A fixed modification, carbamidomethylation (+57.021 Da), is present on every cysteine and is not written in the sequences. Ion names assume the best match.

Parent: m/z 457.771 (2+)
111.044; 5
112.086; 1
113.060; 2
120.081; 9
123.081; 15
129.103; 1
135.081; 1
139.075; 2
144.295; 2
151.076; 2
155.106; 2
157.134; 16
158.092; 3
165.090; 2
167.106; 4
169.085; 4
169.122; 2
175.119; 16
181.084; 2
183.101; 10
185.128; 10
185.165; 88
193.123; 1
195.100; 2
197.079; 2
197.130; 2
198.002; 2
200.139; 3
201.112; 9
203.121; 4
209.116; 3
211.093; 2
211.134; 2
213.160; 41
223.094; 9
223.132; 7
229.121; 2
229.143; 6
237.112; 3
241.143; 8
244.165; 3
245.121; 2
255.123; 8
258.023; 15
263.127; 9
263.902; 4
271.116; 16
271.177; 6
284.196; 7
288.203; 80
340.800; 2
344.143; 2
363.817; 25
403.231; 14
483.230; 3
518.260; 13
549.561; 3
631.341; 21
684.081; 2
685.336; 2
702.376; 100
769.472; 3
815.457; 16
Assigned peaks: 175.119 y1; 288.203 y2; 403.231 y3; 518.260 y4; 631.341 y5; 702.376 y6; 815.457 y7; 213.160 b2; 284.196 b3; 158.092 y1-NH3; 271.177 y2-NH3; 185.165 a2; 157.134 int LA-CO; 185.128 int LA; 344.143 int LDD; 112.086 imm. R-NH3
Peptide call: VLALDDLR
ID confidence: confident
Mods: none; Elemental formula: C40H71N11O13; Explained intensity: 66%; Bond coverage: 7 of 7; Source protein: Indole-3-glycerol phosphate synthase (trpC, Q8KPR4); Location: 206-213

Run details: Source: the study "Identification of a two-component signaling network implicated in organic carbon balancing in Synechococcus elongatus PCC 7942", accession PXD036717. Sample origin: Synechococcus elongatus PCC 7942 = FACHB-805. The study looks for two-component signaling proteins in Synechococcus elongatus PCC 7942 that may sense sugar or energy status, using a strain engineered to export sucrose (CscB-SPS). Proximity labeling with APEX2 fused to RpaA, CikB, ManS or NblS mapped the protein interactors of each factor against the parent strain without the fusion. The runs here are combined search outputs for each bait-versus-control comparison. Sample conditions: strain: PCC 7942; material: cells; genotype: sucrose export strain (CscB-SPS); extract: streptavidin-enriched biotinylated proteins; comparison: ManS-APEX2 bait versus parent strain without fusion. The enzyme used for digestion was trypsin. Instrument of acquisition: Q Exactive. The peak lists were processed by MaxQuant, which moves fragments of known charge to their 1+ m/z.